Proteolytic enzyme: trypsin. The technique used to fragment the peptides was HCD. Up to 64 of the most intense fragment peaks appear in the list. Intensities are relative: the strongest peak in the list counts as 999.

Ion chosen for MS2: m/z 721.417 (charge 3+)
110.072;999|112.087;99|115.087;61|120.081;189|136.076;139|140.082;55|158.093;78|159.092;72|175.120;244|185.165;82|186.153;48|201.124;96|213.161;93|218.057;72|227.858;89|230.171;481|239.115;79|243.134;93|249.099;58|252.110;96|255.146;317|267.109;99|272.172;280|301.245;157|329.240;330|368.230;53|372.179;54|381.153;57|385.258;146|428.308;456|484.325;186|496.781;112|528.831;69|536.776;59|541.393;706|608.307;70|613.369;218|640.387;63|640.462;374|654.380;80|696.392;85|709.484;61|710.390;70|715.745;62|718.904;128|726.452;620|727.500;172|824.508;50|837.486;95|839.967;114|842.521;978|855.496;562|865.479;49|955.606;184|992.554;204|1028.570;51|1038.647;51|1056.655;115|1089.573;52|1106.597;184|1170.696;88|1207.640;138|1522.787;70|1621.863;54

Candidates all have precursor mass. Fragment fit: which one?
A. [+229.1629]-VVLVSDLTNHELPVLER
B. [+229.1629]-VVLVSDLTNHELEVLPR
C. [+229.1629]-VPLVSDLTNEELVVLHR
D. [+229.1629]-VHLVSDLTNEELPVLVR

Answer: B
Totals of matched b and y ions: 21 for A, 25 for B, 2 for C and 2 for D.

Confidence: 0.99
Assignments: 110.072 -> immonium H | 842.521 -> b6 | 541.393 -> b3 | 726.452 -> y6 | 855.496 -> y7 | 230.171 -> tag ion | 428.308 -> b2 | 640.462 -> b4 | 329.240 -> b1 | 255.146 -> y2-NH3 | 272.172 -> y2 | 175.120 -> y1 | 613.369 -> y5 | 992.554 -> y8 | 484.325 -> y4 | 1106.597 -> y9 | 955.606 -> b7 | 727.500 -> b5 | 301.245 -> a1 | 385.258 -> y3 | 1207.640 -> y10 | 718.904 -> b11^2 | 1056.655 -> b8 | 839.967 -> b13^2 | 496.781 -> y8^2 | 112.087 -> immonium R-NH3 | 267.109 -> internal-HE | 252.110 -> internal-NH | 837.486 -> y7-H2O | 213.161 -> internal-VL | 243.134 -> internal-EL | 1170.696 -> b9 | 185.165 -> internal-VL-CO | 654.380 -> b10^2 | 239.115 -> internal-HE-CO | 158.093 -> y1-NH3 | 1522.787 -> y13 | 710.390 -> b11-NH3^2 | 715.745 -> precursor-NH3^3 | 709.484 -> b5-H2O | 249.099 -> internal-HE-H2O | 381.153 -> internal-NHE | 372.179 -> internal-ELE | 1621.863 -> y14 | 368.230 -> y3-NH3 | 1089.573 -> y9-NH3 | 1038.647 -> b8-H2O | 824.508 -> b6-H2O